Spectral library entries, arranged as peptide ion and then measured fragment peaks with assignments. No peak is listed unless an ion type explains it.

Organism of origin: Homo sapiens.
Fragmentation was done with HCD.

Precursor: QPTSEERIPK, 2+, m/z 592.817
(129.102, 109)[y1-H2O] (147.113, 73)[y1] (171.077, 58)[TS-H2O internal] (189.088, 16)[TS internal] (199.071, 17)[SE-H2O internal]
(208.108, 245)[b2-H2O] (209.092, 109)[b2-NH3] (217.082, 16)[SE internal] (226.155, 79)[y2-H2O] (244.165, 380)[y2]
(286.151, 27)[ER internal] (310.140, 30)[b3-NH3] (357.249, 29)[y3] (397.170, 24)[b4-NH3] (405.689, 99)[b7-H2O 2+]
(406.183, 37)[b7-NH3 2+] (415.194, 37)[EER internal] (429.737, 55)[y7 2+] (462.233, 25)[b8-H2O 2+] (480.261, 40)[y8 2+]
(502.224, 16)[SEER internal] (513.351, 91)[y4] (519.764, 187)[b9 2+] (528.788, 66)[y9 2+] (583.812, 999)[prec-H2O 2+]
(642.393, 137)[y5] (753.425, 31)[y6-H2O] (771.435, 92)[y6] (811.358, 240)[b7-NH3] (840.455, 27)[y7-H2O]
(858.466, 190)[y7] (924.441, 153)[b8-NH3] (959.515, 403)[y8] (1056.569, 27)[y9]
Chance of being right: 99%

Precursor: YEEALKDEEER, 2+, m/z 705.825
(136.076, 938)[imm(Y)] (175.120, 999)[y1] (265.119, 804)[a2] (293.114, 765)[b2] (304.159, 176)[y2]
(422.154, 271)[b3] (677.275, 789)[y5] (805.368, 916)[y6] (918.453, 424)[y7] (989.487, 415)[y8]
(1118.544, 258)[y9]
Chance of being right: 99%

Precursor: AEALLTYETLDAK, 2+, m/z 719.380
(129.102, 303)[y1-H2O] (130.086, 163)[y1-NH3] (136.075, 147)[imm(Y)] (147.113, 290)[y1] (157.134, 126)[AL-CO internal]
(173.092, 196)[a2] (185.128, 173)[AL internal] (187.144, 29)[LT-CO internal] (200.139, 385)[y2-H2O] (201.087, 676)[b2]
(201.123, 140)[y2-NH3] (215.138, 48)[LT internal] (218.149, 189)[y2] (272.124, 851)[b3] (298.210, 41)[ALL internal]
(314.171, 113)[EAL internal] (333.179, 181)[y3] (357.214, 213)[a4] (385.208, 327)[b4] (446.261, 48)[y4]
(470.296, 139)[a5] (480.281, 29)[b5-H2O] (495.210, 30)[TYET internal] (498.292, 108)[b5] (547.308, 104)[y5]
(581.329, 128)[b6-H2O] (676.354, 144)[y6] (839.413, 350)[y7] (922.455, 42)[y8-H2O] (940.461, 999)[y8]
(1035.539, 58)[y9-H2O] (1053.546, 571)[y9] (1166.625, 147)[y10]
Chance of being right: 99%